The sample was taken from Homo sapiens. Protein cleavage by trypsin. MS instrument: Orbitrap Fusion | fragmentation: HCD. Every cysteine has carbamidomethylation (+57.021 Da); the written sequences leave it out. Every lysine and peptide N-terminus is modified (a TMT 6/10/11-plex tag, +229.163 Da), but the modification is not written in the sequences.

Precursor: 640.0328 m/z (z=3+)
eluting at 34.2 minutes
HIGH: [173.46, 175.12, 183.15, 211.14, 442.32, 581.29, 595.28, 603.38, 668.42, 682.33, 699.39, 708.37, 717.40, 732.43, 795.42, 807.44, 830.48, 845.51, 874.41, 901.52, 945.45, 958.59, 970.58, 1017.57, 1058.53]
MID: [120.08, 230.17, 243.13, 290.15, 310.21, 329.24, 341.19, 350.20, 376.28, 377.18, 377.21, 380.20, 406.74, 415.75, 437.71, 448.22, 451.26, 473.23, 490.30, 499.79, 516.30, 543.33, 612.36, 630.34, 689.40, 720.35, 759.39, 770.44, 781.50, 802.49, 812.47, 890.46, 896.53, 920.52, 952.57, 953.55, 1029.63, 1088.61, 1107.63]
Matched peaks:
- 120.08: immonium F
- 175.12: y1
- 230.17: tag ion
- 290.15: y2
- 310.21: PIV internal
- 377.18: y3
- 448.22: y4
- 543.33: b3
- 595.28: y5
- 612.36: b4-18
- 689.40: a5
- 699.39: b5-18
- 708.37: y6
- 717.40: b5
- 802.49: a6
- 807.44: y7
- 812.47: b6-18
- 830.48: b6
- 901.52: b7
- 920.52: y8
- 1017.57: y9
- 1088.61: y10
Best hit: ALESSIAPIVIFASN[+0.9840]R
Conf.: confident
Modifications: deamidation on N15; Molecular formula: C84[13C]4H145N20[15N]O26; Theoretical neutral mass: 1917.0774 Da; Matched intensity: 37%; Backbone bonds with an ion: 12 of 15; Source protein: RuvB-like 1 (RUVBL1, Q9Y265); Order not fixed by the main ion series: A1-E3